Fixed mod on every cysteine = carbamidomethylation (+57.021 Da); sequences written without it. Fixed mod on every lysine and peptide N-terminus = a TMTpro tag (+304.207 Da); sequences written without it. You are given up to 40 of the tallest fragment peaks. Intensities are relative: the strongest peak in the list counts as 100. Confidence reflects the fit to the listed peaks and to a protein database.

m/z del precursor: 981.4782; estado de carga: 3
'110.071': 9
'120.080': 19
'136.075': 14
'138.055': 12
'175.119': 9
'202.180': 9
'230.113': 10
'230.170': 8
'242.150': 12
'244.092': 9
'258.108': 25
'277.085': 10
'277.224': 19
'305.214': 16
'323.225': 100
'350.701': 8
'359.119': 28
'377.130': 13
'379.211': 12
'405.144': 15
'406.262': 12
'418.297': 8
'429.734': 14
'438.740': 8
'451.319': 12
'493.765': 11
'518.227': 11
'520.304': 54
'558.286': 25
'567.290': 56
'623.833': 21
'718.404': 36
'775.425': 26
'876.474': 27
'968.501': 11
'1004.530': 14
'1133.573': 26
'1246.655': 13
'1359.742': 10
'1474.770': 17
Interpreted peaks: 377.13 -> y3 +QDD | 406.26 -> b1 +T | 520.30 -> b2 +N | 718.40 -> b4 +PT | 775.43 -> b5 +G | 876.47 -> b6 +T | 1004.53 -> b7 +Q | 1133.57 -> b8 +E | 1246.66 -> b9 +L | 1359.74 -> b10 +L | 1474.77 -> b11 +D | 359.12 -> y3-H2O | 405.14 -> int(M[+15.9949]EQ) | 518.23 -> int(LM[+15.9949]EQ) | 136.08 -> immonium Y | 305.21 -> intact tag
Call: TNPTGTQELLDIANYLM[+15.9949]EQIQDD 0.99
Mods: oxidation on M17; Chemical formula: C119[13C]7H201N29[15N]2O47S; Monoisotopic mass: 2941.4187 Da; Error: -2.0 ppm; Intensity explained: 43%; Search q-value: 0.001; Protein: Apolipoprotein B-100 (APOB, P04114); Residues: 455-477; Species: Homo sapiens; Precursor neutral mass: 2941.413 Da; Cleavage: one end was not made by the enzyme; Residues the ladder does not order: P3-T4, I12-I20, Q21-D23

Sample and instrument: The specimen is from Homo sapiens. Proteins were cut into peptides with trypsin. Instrument used: Orbitrap Exploris 480. Fragmentation used: HCD.